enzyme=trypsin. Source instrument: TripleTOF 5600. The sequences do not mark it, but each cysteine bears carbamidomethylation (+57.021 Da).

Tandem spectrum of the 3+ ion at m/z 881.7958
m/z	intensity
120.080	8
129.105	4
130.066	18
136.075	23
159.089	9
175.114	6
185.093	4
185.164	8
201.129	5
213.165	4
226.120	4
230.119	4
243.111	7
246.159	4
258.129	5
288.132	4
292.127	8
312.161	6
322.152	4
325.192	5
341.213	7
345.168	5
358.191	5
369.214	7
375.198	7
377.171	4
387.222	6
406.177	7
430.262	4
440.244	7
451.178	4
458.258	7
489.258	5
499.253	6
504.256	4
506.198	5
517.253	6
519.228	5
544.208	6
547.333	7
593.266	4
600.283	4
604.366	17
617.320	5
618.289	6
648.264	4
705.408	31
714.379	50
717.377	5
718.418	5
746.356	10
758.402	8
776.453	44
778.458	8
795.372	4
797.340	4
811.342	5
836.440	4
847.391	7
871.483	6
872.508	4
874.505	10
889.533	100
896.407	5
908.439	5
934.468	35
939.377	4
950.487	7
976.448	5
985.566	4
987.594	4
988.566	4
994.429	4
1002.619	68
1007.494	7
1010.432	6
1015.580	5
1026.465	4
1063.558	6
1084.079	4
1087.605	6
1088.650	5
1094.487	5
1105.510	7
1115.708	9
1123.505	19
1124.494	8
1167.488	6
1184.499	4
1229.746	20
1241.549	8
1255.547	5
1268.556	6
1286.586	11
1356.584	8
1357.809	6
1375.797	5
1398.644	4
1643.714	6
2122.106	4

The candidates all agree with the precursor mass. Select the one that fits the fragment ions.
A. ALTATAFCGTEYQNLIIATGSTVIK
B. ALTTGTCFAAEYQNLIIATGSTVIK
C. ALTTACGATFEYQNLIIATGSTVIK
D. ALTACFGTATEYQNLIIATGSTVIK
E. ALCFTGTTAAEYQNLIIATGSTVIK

Select C (ALTTACGATFEYQNLIIATGSTVIK). In terms of matched b and y ions, the counts are 11 for A, 11 for B, 15 for C, 11 for D and 11 for E.

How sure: high, 99%
Fragment ions:
mz,ion
120.080,Imm-F
136.075,Imm-Y
243.111,internal QN
292.127,internal YQ
369.214,b4-H2O
387.222,b4
430.262,a5
440.244,b5-H2O
458.258,b5
600.283,b6-H2O
604.366,y6
618.289,b6
705.408,y7
746.356,b8
776.453,y8
847.391,b9
872.508,y9-NH3
889.533,y9
976.448,b10-H2O
1002.619,y10
1105.510,b11-H2O
1115.708,y11
1123.505,b11
1229.746,y12
1268.556,b12-H2O
1286.586,b12
1357.809,y13